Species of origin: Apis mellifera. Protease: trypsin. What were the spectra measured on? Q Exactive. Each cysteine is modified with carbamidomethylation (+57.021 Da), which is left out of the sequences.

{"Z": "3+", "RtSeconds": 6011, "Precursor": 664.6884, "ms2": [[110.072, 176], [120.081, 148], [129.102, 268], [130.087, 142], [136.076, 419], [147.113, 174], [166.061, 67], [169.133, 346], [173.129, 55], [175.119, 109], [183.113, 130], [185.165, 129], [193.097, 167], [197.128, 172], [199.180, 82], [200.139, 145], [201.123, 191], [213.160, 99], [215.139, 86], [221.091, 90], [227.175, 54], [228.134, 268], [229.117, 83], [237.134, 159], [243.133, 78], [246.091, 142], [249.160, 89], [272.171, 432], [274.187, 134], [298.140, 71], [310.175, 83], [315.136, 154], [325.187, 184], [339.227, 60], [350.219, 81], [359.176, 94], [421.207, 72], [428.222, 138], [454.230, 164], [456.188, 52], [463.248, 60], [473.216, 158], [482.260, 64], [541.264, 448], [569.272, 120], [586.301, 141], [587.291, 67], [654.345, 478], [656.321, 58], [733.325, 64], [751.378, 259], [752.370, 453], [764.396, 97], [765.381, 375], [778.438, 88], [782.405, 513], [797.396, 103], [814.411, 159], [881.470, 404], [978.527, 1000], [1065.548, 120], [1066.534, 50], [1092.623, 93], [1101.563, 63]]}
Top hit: LNMNILDLSPVQLSGSYK (prob. 99%)
Modifications: none | Calculated mass: 1991.0398 Da | Error: +1.8 ppm | Explained intensity: 65% | Bond coverage: 14 of 17 | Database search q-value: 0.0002 | Protein match: Apolipophorins (LOC408961, A0A7M7SQ18)
Fragment ions: y1 at 147.113, y2 at 310.175, y4 at 454.230, y5 at 541.264, y6 at 654.345, y7 at 782.405, y8 at 881.470, y9 at 978.527, y10 at 1065.548, b2 at 228.134, b3 at 359.176, b4 at 473.216, b5 at 586.301, b7 at 814.411, y1-H2O at 129.102, y1-NH3 at 130.087, y7-H2O at 764.396, y7-NH3 at 765.381, b4-NH3 at 456.188, b5-NH3 at 569.272, a2 at 200.139, int. PV-CO at 169.133, int. LS-CO at 173.129, int. LS-H2O at 183.113, int. PV at 197.128, int. IL-CO at 199.180, int. LS at 201.123, int. IL at 227.175, int. LD at 229.117, int. NM at 246.091, int. PVQ at 325.187, imm(Y) at 136.076